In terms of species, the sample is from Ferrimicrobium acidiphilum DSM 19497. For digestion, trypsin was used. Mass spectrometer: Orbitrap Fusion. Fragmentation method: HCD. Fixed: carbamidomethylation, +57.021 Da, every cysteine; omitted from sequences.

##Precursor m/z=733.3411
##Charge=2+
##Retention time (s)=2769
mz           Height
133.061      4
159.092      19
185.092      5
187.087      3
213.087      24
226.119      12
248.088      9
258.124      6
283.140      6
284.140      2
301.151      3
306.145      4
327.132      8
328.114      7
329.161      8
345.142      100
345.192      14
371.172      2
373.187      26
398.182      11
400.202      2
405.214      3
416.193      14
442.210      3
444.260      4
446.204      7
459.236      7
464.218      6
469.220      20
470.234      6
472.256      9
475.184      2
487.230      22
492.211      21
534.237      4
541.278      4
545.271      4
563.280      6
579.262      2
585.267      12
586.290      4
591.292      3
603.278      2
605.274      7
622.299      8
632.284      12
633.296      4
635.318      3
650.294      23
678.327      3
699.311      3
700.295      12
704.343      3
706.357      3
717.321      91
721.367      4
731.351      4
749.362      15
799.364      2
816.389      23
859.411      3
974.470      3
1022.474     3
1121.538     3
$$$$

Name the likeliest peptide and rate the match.
SAWAAYVPGAFPDN
Assignment confidence: 99%

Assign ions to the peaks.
[(133.061, "y1"), (159.092, "immonium W"), (185.092, "internal-PD-CO"), (213.087, "internal-PD"), (226.119, "internal-PGA"), (248.088, "y2"), (258.124, "internal-AW"), (306.145, "internal-AAY"), (327.132, "y3-H2O"), (328.114, "y3-NH3"), (329.161, "internal-AWA"), (345.142, "y3"), (373.187, "internal-PGAF"), (398.182, "b4-H2O"), (405.214, "internal-AAYV"), (416.193, "b4"), (459.236, "a5"), (469.220, "b5-H2O"), (475.184, "y4-NH3"), (487.230, "b5"), (492.211, "y4"), (585.267, "internal-PGAFPD"), (622.299, "a6"), (632.284, "b6-H2O"), (650.294, "b6"), (699.311, "y7-H2O"), (700.295, "y7-NH3"), (717.321, "y7"), (721.367, "a7"), (731.351, "b7-H2O"), (749.362, "b7"), (799.364, "y8-NH3"), (816.389, "y8"), (974.470, "b10"), (1121.538, "b11")]

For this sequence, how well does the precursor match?
theoretical_mz=733.3410; error=+0.2 ppm.